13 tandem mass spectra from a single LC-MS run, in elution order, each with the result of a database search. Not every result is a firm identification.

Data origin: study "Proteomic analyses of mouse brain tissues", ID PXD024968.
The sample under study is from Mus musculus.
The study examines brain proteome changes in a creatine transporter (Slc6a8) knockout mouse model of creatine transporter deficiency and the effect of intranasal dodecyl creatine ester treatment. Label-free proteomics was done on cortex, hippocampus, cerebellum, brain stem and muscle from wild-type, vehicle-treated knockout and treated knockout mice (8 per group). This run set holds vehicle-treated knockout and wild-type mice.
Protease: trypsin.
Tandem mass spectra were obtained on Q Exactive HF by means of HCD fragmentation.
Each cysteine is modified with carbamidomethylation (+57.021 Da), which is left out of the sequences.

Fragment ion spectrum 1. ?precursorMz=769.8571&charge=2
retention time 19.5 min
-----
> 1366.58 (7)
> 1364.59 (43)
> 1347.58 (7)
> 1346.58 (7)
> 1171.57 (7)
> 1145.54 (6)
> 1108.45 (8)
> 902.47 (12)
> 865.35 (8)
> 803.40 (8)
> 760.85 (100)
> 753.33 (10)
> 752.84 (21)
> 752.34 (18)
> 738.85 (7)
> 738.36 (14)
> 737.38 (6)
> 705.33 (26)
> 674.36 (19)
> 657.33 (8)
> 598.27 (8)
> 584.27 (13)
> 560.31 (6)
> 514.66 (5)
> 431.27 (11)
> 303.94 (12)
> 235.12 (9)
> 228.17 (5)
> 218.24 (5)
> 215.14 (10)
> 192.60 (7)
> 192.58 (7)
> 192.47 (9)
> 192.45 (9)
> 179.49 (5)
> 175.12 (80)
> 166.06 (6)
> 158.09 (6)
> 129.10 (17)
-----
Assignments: 175.12 y1, 431.27 y3, 560.31 y4, 674.36 y5, 803.40 y6, 902.47 y7, 1145.54 y9, 865.35 b7, 1108.45 b9, 1364.59 b11, 158.09 y1-NH3, 657.33 y5-NH3, 1346.58 b11-H2O, 1347.58 b11-NH3, 760.85 p-H2O++
Best candidate: ELENEVENEQKR with a sodium ion in place of a proton (+21.982 Da) (unlocalised)
Match probability: 0.90

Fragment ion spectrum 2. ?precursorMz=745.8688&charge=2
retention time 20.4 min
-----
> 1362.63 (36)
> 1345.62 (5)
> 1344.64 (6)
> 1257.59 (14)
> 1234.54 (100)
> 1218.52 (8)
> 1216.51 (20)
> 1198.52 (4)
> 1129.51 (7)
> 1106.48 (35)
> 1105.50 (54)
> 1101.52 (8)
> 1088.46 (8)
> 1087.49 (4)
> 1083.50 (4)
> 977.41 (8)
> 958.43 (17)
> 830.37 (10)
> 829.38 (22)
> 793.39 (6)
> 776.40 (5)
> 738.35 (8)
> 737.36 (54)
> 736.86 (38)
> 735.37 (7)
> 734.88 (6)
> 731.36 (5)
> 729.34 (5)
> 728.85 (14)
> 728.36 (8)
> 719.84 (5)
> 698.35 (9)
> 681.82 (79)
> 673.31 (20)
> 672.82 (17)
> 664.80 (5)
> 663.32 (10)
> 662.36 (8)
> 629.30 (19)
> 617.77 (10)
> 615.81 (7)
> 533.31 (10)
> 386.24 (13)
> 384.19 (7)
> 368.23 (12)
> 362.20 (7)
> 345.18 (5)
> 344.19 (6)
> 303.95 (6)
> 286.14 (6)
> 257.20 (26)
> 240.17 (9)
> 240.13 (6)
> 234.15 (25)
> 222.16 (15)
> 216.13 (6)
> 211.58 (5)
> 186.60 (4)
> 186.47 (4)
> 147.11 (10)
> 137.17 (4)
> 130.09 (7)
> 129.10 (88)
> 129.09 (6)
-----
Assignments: nothing assigned
Best candidate: no reliable match

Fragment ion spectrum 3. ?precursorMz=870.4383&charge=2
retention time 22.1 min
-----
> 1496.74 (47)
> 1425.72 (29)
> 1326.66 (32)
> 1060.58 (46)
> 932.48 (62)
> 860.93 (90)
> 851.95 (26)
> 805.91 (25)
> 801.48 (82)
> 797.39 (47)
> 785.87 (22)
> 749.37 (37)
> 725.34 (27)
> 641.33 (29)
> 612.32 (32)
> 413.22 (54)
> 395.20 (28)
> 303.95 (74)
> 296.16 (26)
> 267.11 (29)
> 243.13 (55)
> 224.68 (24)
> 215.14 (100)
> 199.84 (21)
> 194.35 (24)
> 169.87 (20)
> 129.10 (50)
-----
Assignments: 413.22 y3, 641.33 y5, 932.48 y7, 1060.58 y8, 612.32 y9++, 1425.72 y11, 1496.74 y12, 243.13 b2, 1326.66 b11, 129.10 y1-H2O, 395.20 y3-H2O, 296.16 b3-H2O, 215.14 a2, 860.93 p-H2O++, 267.11 internal HE
Best candidate: EIASDYKYKLDHEK at M+1
Match probability: 0.99
Monoisotopic mass: 1737.8574 Da
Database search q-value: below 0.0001
Species: Mus musculus

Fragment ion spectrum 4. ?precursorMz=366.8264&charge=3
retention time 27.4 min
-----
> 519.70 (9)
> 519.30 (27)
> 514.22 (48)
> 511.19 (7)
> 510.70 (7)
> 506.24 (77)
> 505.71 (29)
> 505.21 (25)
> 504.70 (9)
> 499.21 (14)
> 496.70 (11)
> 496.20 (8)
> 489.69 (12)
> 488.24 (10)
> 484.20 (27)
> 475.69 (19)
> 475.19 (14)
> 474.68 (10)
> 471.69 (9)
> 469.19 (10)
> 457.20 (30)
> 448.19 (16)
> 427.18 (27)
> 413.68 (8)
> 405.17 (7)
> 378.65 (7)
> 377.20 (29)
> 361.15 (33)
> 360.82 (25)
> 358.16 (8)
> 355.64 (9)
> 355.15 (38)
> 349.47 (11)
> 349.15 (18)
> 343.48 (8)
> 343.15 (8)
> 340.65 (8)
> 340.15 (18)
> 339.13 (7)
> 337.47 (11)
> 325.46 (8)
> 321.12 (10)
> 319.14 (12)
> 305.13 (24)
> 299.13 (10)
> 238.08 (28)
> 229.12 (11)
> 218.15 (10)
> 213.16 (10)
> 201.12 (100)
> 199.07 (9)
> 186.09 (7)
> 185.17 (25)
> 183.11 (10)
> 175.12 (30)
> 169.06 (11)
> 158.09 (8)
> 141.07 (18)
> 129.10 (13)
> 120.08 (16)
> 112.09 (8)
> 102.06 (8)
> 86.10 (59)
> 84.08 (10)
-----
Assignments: 175.12 y1, 413.68 y6++, 457.20 y7++, 305.13 y7+++, 514.22 y8++, 343.15 y8+++, 186.09 b2, 405.17 y6-NH3++, 448.19 y7-H2O++, 505.21 y8-H2O++, 505.71 y8-NH3++, 169.06 b2-NH3, 158.09 a2, 360.82 p-H2O+++, 361.15 p-NH3+++, 112.09 imm R-NH3
Best candidate: ANSEVAQWR with a calcium ion in place of two protons (+37.947 Da); the site is not settled
Match probability: 0.90

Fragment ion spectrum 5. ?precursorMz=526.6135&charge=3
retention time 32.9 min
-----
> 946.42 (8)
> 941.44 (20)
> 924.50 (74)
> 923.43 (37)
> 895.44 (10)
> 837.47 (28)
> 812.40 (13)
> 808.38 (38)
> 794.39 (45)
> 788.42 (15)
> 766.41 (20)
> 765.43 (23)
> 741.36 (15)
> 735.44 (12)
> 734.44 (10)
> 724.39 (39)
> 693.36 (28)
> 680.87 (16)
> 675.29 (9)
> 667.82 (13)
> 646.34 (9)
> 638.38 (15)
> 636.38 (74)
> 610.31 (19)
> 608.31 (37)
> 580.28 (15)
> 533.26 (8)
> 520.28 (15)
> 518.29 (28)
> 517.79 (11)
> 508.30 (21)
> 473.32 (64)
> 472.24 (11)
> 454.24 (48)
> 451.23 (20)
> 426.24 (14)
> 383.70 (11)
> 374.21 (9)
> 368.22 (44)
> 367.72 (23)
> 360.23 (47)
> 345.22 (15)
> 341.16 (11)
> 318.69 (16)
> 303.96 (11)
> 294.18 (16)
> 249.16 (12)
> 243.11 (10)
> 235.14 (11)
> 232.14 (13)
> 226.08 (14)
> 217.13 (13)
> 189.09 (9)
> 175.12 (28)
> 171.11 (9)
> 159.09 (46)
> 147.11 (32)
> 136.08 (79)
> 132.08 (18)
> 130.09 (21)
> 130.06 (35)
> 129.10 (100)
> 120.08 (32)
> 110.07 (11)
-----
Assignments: 147.11 y1, 360.23 y3, 473.32 y4, 636.38 y5, 318.69 y5++, 765.43 y6, 680.87 y11++, 724.39 y12++, 472.24 b4, 812.40 b7, 941.44 b8, 129.10 y1-H2O, 130.09 y1-NH3, 374.21 y6-H2O++, 454.24 b4-H2O, 608.31 b6-H2O, 794.39 b7-H2O, 923.43 b8-H2O, 189.09 a2, 520.28 p-H2O+++, 171.11 internal LG, 341.16 internal PGW, 136.08 imm Y, 159.09 imm W
Best candidate: ESVRPGWEYLGRK at M+1
Match probability: 0.99
Monoisotopic mass: 1575.8158 Da
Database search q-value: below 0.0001
Species: Mus musculus

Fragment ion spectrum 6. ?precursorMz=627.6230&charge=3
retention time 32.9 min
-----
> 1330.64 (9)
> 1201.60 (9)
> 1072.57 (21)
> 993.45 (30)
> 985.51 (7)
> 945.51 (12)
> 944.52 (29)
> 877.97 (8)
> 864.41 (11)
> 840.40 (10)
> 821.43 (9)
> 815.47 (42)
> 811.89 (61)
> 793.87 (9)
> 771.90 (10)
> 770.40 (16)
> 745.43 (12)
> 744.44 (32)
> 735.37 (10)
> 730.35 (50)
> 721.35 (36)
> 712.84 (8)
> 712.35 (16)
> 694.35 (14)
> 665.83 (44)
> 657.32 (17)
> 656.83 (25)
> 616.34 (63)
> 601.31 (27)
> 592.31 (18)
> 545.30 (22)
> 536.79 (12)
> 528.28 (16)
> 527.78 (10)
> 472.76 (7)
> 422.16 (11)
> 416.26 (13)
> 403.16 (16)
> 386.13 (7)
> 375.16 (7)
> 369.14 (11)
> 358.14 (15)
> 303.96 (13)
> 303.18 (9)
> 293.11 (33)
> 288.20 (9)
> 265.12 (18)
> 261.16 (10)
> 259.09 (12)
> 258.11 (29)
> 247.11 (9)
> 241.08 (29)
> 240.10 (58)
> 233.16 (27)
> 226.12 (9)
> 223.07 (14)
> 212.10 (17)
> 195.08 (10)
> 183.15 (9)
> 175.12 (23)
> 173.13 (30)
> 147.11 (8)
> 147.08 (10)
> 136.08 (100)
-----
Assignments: 175.12 y1, 303.18 y2, 416.26 y3, 545.30 y4, 616.34 y5, 744.44 y6, 815.47 y7, 944.52 y8, 472.76 y8++, 1072.57 y9, 536.79 y9++, 601.31 y10++, 665.83 y11++, 730.35 y12++, 811.89 y13++, 258.11 b2, 528.28 y4-NH3, 527.78 y9-H2O++, 592.31 y10-H2O++, 656.83 y11-H2O++, 657.32 y11-NH3++, 721.35 y12-H2O++, 240.10 b2-H2O, 241.08 b2-NH3, 403.16 b3-H2O, 259.09 internal EE, 265.12 internal YE-CO, 293.11 internal YE, 422.16 internal YEE, 136.08 imm Y
Best candidate: EQYEEEQEAKAELQR at M+1
Match probability: 0.80
Alternatives: EQ(deam)YEEEQEAKAELQR (confidence 0.10)
The extra dalton could be deamidation or an isotope peak.

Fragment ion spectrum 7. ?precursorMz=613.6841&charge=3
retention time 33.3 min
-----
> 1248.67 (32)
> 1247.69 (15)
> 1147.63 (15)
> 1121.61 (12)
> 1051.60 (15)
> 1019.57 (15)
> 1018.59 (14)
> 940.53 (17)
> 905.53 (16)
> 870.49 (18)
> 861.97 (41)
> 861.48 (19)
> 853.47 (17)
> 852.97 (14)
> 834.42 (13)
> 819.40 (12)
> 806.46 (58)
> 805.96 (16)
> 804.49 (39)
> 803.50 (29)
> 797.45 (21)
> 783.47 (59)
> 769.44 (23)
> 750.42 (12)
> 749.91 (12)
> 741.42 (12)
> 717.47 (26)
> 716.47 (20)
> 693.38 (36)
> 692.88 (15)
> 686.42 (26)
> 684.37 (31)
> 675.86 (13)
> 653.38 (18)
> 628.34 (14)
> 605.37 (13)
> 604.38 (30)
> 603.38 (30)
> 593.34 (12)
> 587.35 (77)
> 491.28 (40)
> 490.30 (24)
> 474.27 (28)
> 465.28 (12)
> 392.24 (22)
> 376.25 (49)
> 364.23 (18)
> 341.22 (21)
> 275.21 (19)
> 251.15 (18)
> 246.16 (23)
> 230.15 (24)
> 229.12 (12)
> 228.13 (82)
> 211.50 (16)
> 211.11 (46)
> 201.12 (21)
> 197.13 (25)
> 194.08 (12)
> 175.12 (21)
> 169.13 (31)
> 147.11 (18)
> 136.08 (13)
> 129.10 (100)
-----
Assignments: 147.11 y1, 275.21 y2, 376.25 y3, 491.28 y4, 604.38 y5, 804.49 y7, 905.53 y8, 1019.57 y9, 1147.63 y10, 1248.67 y11, 693.38 y12++, 749.91 y13++, 806.46 y14++, 870.49 y15++, 228.13 b2, 341.22 b3, 129.10 y1-H2O, 684.37 y12-H2O++, 797.45 y14-H2O++, 861.48 y15-H2O++, 861.97 y15-NH3++, 211.11 b2-NH3, 201.12 internal SL, 229.12 internal IN(deam), 230.15 internal TK, 251.15 internal LH, 364.23 internal LLH, 465.28 internal LLHT, 750.42 y13++ M+1
Best candidate: VQLLHTQNTSLIN(deam)TKK
Match probability: 0.65
Alternatives: VQLLHTQN(deam)TSLINTKK (confidence 0.10); VQLLHTQ(deam)NTSLINTKK (confidence 0.05)
Positional isomers that this scan does not fully resolve.

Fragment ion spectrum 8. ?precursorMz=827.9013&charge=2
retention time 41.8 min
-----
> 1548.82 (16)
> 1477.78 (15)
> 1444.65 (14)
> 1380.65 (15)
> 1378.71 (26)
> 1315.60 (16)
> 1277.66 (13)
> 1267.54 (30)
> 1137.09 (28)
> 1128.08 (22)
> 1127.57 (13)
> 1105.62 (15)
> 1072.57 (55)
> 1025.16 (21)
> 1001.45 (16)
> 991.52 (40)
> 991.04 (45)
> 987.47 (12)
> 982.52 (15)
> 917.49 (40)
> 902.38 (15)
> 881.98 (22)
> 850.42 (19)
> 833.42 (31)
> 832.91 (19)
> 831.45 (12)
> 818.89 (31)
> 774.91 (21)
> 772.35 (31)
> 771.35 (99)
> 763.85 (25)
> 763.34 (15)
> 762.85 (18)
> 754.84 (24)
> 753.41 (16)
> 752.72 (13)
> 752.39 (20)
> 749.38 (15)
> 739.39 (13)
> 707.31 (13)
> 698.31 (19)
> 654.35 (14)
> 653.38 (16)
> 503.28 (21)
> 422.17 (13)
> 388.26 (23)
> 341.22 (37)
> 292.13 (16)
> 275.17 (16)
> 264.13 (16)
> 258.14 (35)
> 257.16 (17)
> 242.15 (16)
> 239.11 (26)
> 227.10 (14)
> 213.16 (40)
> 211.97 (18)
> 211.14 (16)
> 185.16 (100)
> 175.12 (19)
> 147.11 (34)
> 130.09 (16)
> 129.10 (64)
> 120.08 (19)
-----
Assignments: 147.11 y1, 275.17 y2, 388.26 y3, 503.28 y4, 902.38 y7, 1001.45 y8, 1315.60 y11, 1444.65 y12, 771.35 y13++, 211.14 b2, 654.35 b6, 753.41 b7, 1267.54 b11, 1380.65 b12, 754.84 b13++, 129.10 y1-H2O, 130.09 y1-NH3, 257.16 y2-H2O, 258.14 y2-NH3, 762.85 y13-NH3++, 818.89 p-H2O++, 120.08 imm F
Best candidate: IPEGEKVDFDDIQK + a sodium ion in place of a proton (+21.982 Da) (site open)
Match probability: 0.90
Species: Mus musculus

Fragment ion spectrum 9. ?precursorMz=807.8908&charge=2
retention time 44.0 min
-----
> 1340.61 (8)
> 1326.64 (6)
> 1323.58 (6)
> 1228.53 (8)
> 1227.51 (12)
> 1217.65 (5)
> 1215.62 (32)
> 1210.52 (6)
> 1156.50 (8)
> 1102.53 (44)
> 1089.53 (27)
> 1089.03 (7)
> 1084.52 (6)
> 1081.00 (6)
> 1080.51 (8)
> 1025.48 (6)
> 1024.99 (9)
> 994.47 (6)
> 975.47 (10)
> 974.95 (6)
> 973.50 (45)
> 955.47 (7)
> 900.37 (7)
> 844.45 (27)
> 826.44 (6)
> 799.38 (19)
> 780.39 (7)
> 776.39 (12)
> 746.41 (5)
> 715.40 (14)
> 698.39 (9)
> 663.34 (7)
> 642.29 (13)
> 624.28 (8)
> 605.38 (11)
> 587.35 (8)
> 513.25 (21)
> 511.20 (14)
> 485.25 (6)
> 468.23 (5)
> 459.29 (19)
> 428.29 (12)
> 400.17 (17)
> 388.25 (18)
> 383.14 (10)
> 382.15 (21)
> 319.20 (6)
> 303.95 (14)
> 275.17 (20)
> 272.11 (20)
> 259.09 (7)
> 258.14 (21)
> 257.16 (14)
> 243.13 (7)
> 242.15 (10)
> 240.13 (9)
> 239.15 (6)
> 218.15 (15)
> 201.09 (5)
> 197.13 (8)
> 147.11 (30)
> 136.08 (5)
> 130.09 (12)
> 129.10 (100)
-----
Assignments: 147.11 y1, 275.17 y2, 388.25 y3, 459.29 y4, 587.35 y5, 715.40 y6, 844.45 y7, 973.50 y8, 1102.53 y9, 1215.62 y10, 1326.64 y11, 400.17 b3, 513.25 b4, 642.29 b5, 900.37 b7, 1156.50 b9, 1227.51 b10, 1340.61 b11, 129.10 y1-H2O, 130.09 y1-NH3, 257.16 y2-H2O, 258.14 y2-NH3, 698.39 y6-NH3, 826.44 y7-H2O, 955.47 y8-H2O, 1084.52 y9-H2O, 272.11 b2-NH3, 382.15 b3-H2O, 383.14 b3-NH3, 624.28 b5-H2O, 1210.52 b10-NH3, 1323.58 b11-NH3, 485.25 a4, 799.38 p-NH3++, 240.13 internal KQ(-nh3), 242.15 internal LQ, 243.13 internal LE, 259.09 internal EE
Best candidate: CKQ(-nh3)LEEEQQALQK
Match probability: 0.75

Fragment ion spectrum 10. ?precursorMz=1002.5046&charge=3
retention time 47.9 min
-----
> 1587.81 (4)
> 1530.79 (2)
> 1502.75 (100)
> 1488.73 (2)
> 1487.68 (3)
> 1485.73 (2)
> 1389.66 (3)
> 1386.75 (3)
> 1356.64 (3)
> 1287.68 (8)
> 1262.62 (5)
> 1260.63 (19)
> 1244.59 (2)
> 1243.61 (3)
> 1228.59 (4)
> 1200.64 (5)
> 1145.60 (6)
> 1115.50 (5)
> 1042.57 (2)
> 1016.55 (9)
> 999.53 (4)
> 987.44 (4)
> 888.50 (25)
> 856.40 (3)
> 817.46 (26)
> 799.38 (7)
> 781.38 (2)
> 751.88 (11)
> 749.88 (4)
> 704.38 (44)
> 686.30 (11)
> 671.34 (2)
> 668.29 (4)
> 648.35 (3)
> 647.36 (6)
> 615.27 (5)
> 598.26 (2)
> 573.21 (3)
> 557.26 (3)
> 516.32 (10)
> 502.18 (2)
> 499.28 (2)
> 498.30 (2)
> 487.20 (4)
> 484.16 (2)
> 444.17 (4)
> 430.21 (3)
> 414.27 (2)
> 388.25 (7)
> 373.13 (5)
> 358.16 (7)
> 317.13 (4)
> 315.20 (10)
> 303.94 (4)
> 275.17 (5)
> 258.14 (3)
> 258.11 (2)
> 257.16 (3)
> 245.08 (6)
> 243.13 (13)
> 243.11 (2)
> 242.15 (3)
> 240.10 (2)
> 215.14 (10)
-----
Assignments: nothing assigned
Best candidate: unidentified

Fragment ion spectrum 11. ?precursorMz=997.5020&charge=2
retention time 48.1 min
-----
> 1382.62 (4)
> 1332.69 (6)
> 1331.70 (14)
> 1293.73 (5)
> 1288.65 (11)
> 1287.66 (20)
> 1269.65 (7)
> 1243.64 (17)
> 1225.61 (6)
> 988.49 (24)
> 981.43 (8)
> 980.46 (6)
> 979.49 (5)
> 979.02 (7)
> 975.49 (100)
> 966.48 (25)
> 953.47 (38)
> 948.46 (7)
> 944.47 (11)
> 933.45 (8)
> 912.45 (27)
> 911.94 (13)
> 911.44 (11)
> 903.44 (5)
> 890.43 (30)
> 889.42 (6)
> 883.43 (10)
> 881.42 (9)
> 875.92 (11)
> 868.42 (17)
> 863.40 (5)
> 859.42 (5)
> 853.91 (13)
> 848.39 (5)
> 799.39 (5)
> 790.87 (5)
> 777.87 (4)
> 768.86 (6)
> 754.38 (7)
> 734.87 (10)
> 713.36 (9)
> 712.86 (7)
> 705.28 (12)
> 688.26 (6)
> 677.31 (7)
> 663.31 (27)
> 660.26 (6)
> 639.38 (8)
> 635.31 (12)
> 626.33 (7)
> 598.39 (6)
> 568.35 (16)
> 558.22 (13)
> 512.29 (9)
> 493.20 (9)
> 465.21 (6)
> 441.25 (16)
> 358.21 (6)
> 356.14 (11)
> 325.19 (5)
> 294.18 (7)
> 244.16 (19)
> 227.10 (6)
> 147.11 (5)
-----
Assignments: 147.11 y1, 244.16 y2, 358.21 y3, 568.35 y5, 639.38 y6, 1331.70 y12, 734.87 y13++, 799.39 y14++, 912.45 y16++, 663.31 b6, 875.92 b16++, 889.42 y8-H2O, 903.44 y16-H2O++, 635.31 a6, 988.49 p-H2O++, 325.19 internal PLN, 356.14 internal PEE, 465.21 internal EHPT, 493.20 internal PEEH
Best candidate: VAPEEHPTLLTEAPLNPK with a potassium ion in place of a proton (+37.956 Da); the site is not settled
Match probability: 0.90

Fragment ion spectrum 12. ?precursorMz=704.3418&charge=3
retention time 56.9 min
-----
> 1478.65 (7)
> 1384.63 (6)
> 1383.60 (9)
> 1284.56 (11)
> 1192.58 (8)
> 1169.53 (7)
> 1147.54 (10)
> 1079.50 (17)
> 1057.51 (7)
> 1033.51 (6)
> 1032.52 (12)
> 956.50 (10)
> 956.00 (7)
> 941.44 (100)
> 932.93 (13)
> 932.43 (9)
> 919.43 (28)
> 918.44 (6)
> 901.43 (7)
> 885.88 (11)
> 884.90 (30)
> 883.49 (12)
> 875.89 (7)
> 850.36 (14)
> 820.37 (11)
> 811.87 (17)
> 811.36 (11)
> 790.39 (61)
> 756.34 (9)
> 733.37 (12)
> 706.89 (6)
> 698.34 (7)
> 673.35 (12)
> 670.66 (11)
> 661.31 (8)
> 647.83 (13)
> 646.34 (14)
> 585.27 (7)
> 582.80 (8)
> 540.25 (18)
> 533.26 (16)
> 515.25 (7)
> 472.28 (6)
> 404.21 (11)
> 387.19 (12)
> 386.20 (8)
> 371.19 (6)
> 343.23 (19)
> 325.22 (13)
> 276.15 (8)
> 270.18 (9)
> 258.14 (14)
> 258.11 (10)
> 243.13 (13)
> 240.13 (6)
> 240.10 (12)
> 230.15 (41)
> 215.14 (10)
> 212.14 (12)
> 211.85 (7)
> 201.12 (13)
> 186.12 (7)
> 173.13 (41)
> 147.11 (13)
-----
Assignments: 147.11 y1, 276.15 y2, 404.21 y3, 533.26 y4, 646.34 y5, 733.37 y6, 790.39 y7, 919.43 y8, 1032.52 y9, 1169.53 y10, 585.27 y10++, 1284.56 y11, 756.34 y13++, 820.37 y14++, 884.90 y15++, 941.44 y16++, 670.66 y17+++, 230.15 b2, 343.23 b3, 472.28 b4, 1079.50 b9, 540.25 b9++, 1192.58 b10, 661.31 b11++, 918.44 b16++, 258.14 y2-H2O, 386.20 y3-H2O, 387.19 y3-NH3, 515.25 y4-H2O, 901.43 y8-H2O, 811.36 y14-H2O++, 811.87 y14-NH3++, 875.89 y15-H2O++, 932.43 y16-H2O++, 932.93 y16-NH3++, 212.14 b2-H2O, 325.22 b3-H2O, 698.34 p-H2O+++, 173.13 internal SL-CO, 201.12 internal SL, 215.14 internal LE-CO, 240.10 internal EQ-H2O, 243.13 internal LE, 258.11 internal EQ, 371.19 internal LEQ
Best candidate: TKLEQQVDDLEGSLEQEK with a sodium ion in place of a proton (+21.982 Da) (unlocalised)
Match probability: 0.90

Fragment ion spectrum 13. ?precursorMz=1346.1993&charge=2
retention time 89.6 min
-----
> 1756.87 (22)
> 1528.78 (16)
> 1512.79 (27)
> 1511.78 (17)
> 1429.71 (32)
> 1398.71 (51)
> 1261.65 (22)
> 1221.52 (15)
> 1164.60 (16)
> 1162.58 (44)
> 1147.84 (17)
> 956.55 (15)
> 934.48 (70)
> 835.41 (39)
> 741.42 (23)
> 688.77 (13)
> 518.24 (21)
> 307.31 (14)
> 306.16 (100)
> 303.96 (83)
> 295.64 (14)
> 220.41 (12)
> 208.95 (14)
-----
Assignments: 306.16 y2, 518.24 y4, 835.41 y7, 934.48 y8, 1162.58 y10, 1261.65 y11, 1398.71 y12, 1511.78 y13, 1429.71 b12, 1528.78 b13, 1756.87 b15, 1512.79 y13 M+1
Best candidate: VYGIENQDFLLHVLDVGFLPDMR at M+1
Match probability: 0.90
Monoisotopic mass: 2689.3574 Da
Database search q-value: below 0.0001
Species: Mus musculus